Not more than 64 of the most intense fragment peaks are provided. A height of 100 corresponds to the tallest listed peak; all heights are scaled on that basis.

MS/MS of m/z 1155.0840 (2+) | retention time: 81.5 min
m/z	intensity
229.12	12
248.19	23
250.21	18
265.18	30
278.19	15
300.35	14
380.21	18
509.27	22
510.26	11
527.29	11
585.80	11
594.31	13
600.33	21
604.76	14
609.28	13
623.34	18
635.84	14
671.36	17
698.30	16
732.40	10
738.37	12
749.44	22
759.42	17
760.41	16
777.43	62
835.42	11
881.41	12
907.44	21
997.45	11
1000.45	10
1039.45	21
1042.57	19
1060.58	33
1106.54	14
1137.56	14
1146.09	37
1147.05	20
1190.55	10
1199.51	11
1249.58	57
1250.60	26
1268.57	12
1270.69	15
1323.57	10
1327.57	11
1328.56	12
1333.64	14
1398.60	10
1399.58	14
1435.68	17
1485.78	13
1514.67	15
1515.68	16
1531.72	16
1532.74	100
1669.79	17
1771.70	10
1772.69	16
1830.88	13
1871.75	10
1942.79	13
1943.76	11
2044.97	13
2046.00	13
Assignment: EIGNLLHPSVPISNDEDVDNK(+4) (0.99)
Modifications: a SILAC label on K21
Mass error: +2.2 ppm
Cleavages seen: 10 of 20
Protein match: Serine--tRNA ligase, cytoplasmic (SARS1, P49591)
Taxon: Homo sapiens
Observed mass: 2308.153 Da
Peaks accounted for:
ion	m/z
y2	265.18
y3	380.21
b5-H2O	509.27
b5-NH3	510.26
b5	527.29
y5	594.31
b6-NH3	623.34
a7	749.44
b7-H2O	759.42
b7-NH3	760.41
b7	777.43
y15²⁺	835.42
b17-NH3²⁺	907.44
y9	1039.45
b10-H2O	1042.57
b10	1060.58
prec-H2O²⁺	1146.09
y11	1249.58
y13	1435.68
y14	1532.74
y15	1669.79
b17	1830.88
b19	2044.97

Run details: Taxonomy: Homo sapiens. Sample details: strain: Jurkat (CD22BBz CAR clone) co-incubated with NALM6; material: cells; time: 15 min co-incubation; extract: phosphopeptides (TiO2 and Fe-NTA enrichment); fraction: high pH fraction 11. The peptides come from proteins digested with trypsin. For these measurements the instrument was Q Exactive HF-X and fragmentation was done by HCD.